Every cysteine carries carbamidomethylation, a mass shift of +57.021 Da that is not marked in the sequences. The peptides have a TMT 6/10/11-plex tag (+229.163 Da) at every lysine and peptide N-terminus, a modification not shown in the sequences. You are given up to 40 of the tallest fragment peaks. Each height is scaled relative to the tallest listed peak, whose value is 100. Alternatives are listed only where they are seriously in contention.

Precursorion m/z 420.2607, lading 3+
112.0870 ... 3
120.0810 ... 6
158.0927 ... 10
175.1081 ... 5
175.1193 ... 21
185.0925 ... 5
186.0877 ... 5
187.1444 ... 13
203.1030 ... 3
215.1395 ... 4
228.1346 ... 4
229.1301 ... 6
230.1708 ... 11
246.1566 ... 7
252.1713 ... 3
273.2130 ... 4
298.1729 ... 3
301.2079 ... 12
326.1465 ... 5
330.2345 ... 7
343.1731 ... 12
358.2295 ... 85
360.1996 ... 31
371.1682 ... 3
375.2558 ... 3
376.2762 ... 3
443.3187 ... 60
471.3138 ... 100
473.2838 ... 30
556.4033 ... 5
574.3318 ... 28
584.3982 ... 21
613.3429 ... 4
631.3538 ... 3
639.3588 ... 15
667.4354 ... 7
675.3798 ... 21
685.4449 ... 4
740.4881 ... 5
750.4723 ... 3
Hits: {"AGILTTLNAR": 0.99}
Elemental formula: C52[13C]4H100N15[15N]O16 | Mass error: -0.4 ppm | Cleavages seen: 9 of 9 | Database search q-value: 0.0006 | Organism: Homo sapiens | Residues the ladder does not order: none
Peaks accounted for:
112.0870 ... 3 immonium R-NH3
120.0810 ... 6 unassigned
158.0927 ... 10 y1-NH3
175.1081 ... 5 int(TT-CO)
175.1193 ... 21 y1
185.0925 ... 5 int(TT-H2O)
186.0877 ... 5 int(NA)
187.1444 ... 13 int(LT-CO)
203.1030 ... 3 int(TT)
215.1395 ... 4 int(LT)
228.1346 ... 4 int(LN)
229.1301 ... 6 y2-NH3
230.1708 ... 11 cleaved tag
246.1566 ... 7 y2
252.1713 ... 3 unassigned
273.2130 ... 4 a1
298.1729 ... 3 unassigned
301.2079 ... 12 b1
326.1465 ... 5 unassigned
330.2345 ... 7 a2
343.1731 ... 12 y3-NH3
358.2295 ... 85 b2
360.1996 ... 31 y3
371.1682 ... 3 unassigned
375.2558 ... 3 unassigned
376.2762 ... 3 unassigned
443.3187 ... 60 a3
471.3138 ... 100 b3
473.2838 ... 30 y4
556.4033 ... 5 a4
574.3318 ... 28 y5
584.3982 ... 21 b4
613.3429 ... 4 unassigned
631.3538 ... 3 unassigned
639.3588 ... 15 unassigned
667.4354 ... 7 b5-H2O
675.3798 ... 21 y6
685.4449 ... 4 b5
740.4881 ... 5 unassigned
750.4723 ... 3 unassigned

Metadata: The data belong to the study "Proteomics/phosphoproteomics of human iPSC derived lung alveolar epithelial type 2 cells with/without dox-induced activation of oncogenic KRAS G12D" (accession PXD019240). The analysed material came from Homo sapiens. Sample details: strain: iPSC line with NKX2-1 GFP and SFTPC tdTomato reporters; material: iPSC-derived alveolar epithelial type 2 cells; genotype: doxycycline-inducible KRAS G12D in AAVS1; extract: whole proteome; tmt mix: doxycycline vs vehicle. Cleaved with trypsin. Acquisition was done on Q Exactive HF-X. These are deconvoluted peaks, so an ion of higher charge, the precursor included, can appear at its 1+ m/z.